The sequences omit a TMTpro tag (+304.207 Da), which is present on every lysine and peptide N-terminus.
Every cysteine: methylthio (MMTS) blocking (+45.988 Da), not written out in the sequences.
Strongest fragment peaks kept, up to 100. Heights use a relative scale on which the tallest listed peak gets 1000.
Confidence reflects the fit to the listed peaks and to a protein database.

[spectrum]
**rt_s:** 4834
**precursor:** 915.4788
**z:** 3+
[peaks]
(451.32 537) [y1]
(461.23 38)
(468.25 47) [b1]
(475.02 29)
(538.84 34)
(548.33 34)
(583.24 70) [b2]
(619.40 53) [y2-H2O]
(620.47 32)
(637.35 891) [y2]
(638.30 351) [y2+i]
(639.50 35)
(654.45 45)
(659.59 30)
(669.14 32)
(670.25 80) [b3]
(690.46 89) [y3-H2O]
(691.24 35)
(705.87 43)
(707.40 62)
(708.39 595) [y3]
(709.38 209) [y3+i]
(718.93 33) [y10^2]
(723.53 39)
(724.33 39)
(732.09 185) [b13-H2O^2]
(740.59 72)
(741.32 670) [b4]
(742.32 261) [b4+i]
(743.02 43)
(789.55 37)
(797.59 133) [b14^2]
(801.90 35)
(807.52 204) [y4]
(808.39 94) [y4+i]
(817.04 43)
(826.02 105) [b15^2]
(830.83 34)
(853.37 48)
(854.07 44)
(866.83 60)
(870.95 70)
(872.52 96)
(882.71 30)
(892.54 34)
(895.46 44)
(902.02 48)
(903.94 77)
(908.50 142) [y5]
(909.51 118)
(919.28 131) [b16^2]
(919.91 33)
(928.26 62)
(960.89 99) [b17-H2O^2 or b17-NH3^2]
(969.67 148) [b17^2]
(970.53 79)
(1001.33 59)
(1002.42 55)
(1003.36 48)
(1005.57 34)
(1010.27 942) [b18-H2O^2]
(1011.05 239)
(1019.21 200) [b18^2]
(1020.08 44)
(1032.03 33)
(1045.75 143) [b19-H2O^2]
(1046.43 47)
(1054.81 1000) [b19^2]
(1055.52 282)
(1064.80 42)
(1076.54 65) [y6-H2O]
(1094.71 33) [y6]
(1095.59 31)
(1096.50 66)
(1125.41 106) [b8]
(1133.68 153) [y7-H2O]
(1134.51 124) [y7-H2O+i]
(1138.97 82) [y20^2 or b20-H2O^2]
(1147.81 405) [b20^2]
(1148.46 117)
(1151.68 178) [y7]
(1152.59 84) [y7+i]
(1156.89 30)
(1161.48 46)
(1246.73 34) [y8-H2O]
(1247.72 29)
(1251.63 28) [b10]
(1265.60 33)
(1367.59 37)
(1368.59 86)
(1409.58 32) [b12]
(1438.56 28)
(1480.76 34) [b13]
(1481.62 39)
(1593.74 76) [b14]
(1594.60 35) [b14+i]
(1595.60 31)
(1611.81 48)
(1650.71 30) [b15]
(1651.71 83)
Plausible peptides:
- YDSAPATDGS(-18.01)GTALGWTVAWK	weak, 50%
- YDSAPATD(-18.01)GSGTALGWTVAWK	very weak, 15%
- YDSAPAT(-18.01)DGSGTALGWTVAWK	very weak, 10%
- YDSAPATDGSGT(-18.01)ALGWTVAWK	very weak, 10%
Too few site-determining ions to place the modification firmly.
Taxon: Streptomyces avidinii

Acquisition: The origin of the sample is Homo sapiens. Sample details: strain: neuroblastoma cell line expressing inducible ALK-BirA*; material: cells; extract: streptavidin pull-down of biotinylated proteins. Peptides were produced with trypsin as the protease. Measured on Orbitrap Fusion Lumos (CID). Expect fragment mass errors of up to 0.5 m/z.